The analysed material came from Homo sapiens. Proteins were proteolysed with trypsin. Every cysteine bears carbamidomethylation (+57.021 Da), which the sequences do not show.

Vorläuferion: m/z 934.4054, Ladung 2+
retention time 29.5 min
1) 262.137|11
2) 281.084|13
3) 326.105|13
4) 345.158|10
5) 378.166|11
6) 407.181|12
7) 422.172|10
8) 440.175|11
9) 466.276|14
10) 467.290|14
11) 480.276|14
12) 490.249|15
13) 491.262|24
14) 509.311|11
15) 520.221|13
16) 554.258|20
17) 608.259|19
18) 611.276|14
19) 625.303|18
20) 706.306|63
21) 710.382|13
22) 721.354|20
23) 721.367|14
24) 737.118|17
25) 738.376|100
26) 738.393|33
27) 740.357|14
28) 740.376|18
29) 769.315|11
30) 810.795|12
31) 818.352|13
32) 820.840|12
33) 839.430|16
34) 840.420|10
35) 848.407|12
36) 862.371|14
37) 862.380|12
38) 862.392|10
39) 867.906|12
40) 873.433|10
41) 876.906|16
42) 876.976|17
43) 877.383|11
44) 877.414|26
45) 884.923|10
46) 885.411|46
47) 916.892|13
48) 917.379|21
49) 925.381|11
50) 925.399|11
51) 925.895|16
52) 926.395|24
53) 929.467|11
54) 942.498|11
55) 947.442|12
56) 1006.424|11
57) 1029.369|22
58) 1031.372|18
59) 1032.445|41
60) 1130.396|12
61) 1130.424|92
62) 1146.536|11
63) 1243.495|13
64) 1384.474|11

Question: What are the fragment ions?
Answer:
mz,ion
262.137,y2
490.249,y4
862.380,y7
1029.369,y8
1130.424,y9
1243.495,y10
706.306,y12(2+)
820.840,y14(2+)
877.383,y15(2+)
554.258,b6
625.303,b7
738.376,b8
839.430,b9
1006.424,b10
1032.445,y9-H3PO4
440.175,b5-NH3
608.259,b7-NH3
721.354,b8-NH3
710.382,a8
885.411,p-H3PO4(2+)
925.399,p-H2O(2+)
925.895,p-NH3(2+)
926.395,p-NH3(2+) 13C

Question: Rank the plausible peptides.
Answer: GGIDNPAITS(ph)DQELDDK
How sure: near certain, 99%

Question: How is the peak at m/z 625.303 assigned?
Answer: m/z 625.303 is identified as b7, representing the first 7 residues (GGIDNPA), charge 1+.

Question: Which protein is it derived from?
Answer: Rho GTPase-activating protein 5 (ARHGAP5, Q13017), residues 1209 to 1225.

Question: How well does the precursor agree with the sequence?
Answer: The m/z calculates to 934.4015, so the error is +4.2 ppm.

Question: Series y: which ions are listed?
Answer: y2, y4, y7, y8, y9, y10, y12, y14 and y15.